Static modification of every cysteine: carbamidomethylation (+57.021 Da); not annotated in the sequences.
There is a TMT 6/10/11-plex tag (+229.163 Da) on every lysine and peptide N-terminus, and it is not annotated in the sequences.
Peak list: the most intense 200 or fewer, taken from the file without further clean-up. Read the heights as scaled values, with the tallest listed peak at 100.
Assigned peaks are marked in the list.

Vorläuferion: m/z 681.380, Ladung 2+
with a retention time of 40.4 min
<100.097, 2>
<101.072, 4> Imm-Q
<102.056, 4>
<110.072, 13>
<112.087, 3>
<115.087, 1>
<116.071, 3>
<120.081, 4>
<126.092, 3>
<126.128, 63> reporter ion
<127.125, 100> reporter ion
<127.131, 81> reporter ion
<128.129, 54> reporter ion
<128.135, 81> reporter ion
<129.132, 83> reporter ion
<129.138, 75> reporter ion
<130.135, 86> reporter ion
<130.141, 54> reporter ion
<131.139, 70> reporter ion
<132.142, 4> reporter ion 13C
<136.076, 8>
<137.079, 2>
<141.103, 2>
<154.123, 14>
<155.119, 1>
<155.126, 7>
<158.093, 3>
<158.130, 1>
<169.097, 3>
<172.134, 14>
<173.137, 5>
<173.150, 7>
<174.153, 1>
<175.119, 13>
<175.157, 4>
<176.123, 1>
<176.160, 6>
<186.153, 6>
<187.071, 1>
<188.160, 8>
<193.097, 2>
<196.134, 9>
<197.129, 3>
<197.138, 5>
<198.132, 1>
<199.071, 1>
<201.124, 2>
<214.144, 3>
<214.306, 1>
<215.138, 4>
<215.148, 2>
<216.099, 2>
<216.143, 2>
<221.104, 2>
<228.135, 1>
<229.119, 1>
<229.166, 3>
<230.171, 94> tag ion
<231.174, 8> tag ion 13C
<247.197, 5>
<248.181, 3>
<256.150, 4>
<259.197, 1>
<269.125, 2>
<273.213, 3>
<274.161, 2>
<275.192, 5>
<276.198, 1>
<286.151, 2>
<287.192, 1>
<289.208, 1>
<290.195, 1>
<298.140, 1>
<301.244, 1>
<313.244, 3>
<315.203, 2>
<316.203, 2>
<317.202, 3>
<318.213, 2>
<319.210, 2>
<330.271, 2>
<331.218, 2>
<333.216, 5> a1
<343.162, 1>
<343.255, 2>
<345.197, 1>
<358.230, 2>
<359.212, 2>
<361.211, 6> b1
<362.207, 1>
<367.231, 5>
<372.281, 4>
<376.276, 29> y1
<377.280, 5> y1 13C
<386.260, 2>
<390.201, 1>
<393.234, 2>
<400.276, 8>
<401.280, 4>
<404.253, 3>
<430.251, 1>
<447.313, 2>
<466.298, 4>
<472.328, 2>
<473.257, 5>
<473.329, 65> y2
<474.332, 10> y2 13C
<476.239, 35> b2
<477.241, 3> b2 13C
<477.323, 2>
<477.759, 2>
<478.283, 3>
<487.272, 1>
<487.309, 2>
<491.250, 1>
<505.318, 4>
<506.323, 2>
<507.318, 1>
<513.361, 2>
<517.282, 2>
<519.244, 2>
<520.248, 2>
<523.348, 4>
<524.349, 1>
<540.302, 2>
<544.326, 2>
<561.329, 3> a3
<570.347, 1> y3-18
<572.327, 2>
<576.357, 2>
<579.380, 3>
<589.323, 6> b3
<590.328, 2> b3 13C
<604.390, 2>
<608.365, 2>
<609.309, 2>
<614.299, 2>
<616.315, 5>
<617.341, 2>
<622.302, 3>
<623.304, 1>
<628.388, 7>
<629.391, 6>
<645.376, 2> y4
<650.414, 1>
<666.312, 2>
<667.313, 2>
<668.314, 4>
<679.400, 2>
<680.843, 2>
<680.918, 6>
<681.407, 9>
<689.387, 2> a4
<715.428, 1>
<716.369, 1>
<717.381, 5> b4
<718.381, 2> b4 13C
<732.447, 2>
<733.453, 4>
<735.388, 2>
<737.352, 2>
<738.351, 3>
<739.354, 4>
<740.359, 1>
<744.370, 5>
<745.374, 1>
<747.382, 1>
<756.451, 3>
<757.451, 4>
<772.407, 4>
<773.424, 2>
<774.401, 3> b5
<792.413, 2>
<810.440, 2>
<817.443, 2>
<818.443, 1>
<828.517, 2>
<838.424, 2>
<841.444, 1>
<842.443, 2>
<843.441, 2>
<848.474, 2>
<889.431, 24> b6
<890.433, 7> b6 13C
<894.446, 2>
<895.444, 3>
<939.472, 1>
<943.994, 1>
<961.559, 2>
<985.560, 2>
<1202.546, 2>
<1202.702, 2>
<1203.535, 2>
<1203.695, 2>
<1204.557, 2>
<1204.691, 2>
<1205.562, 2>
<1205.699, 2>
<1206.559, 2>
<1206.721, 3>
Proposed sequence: MDIQGDPK (0.99)
Theoretical neutral mass: 1360.7426 Da
Intensity explained: 69%
Protein match: Myosin-binding protein H (Mybph, P70402)
Protein positions: 426-433
Observed mass: 1360.745 Da
Order taken from the database: none
Likely also present: SAETEKEMATMK, 3+, precursor 681.71. Ions: y2 at 507.32, b3 at 517.28, y3 at 608.37, y4 at 679.40, y5 at 810.44

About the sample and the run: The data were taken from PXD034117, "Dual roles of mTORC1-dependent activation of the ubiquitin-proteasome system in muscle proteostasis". In terms of species, the sample is from Mus musculus. Conditions of this sample: material: skeletal muscle. Peptides were produced with trypsin as the protease. The spectra were recorded on Q Exactive HF.